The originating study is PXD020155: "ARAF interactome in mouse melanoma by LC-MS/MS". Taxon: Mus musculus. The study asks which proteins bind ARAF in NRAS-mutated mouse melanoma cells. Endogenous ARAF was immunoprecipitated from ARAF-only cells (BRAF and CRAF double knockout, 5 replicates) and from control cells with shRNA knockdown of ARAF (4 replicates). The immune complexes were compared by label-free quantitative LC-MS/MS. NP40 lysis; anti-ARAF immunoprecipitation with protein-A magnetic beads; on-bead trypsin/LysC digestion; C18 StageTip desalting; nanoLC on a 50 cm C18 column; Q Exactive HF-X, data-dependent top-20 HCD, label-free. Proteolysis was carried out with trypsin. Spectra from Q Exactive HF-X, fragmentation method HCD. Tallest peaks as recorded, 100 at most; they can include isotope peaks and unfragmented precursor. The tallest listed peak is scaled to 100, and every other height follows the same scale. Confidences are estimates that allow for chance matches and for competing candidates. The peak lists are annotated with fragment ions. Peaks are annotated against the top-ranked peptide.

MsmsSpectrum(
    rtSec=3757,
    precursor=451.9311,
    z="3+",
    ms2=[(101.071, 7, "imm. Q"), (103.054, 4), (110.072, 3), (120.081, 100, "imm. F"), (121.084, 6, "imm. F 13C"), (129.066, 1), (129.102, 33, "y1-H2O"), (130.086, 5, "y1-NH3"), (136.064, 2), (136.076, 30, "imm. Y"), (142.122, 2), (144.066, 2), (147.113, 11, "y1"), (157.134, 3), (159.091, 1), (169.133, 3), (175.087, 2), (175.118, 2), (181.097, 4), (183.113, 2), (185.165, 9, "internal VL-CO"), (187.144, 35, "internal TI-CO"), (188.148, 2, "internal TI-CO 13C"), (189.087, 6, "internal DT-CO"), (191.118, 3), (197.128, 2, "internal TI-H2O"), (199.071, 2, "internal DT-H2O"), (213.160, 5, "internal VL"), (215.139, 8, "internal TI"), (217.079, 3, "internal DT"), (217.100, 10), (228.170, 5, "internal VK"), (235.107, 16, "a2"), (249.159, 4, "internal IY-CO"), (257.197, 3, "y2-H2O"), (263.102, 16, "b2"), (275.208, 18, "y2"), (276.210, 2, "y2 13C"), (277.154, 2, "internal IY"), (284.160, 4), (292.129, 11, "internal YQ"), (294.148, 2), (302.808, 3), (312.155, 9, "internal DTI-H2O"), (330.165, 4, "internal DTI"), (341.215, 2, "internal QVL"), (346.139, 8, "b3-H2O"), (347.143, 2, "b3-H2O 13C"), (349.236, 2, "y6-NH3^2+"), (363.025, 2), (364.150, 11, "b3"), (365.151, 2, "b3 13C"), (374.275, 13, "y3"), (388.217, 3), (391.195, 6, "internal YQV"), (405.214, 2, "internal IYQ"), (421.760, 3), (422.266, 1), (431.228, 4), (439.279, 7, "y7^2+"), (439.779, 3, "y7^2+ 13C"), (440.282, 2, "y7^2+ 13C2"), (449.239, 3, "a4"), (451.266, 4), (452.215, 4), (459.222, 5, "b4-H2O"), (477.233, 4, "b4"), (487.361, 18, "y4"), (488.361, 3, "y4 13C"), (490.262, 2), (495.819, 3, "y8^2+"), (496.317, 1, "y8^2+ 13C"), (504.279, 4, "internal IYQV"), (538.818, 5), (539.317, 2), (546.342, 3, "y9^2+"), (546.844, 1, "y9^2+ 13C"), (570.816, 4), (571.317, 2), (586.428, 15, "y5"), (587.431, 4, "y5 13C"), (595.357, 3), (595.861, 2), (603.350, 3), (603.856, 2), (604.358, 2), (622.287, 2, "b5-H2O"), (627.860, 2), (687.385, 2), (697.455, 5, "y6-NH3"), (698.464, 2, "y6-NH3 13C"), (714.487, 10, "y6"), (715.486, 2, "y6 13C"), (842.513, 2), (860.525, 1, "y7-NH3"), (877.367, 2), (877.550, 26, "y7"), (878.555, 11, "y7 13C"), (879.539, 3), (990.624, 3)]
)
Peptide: FDTIYQVLVKK [0.99]
Modifications: none | Formula: C65H104N14O17 | Calculated mass: 1352.7704 Da | Mass error: +0.8 ppm | Explained intensity: 82% | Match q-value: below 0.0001 | Organism: Mus musculus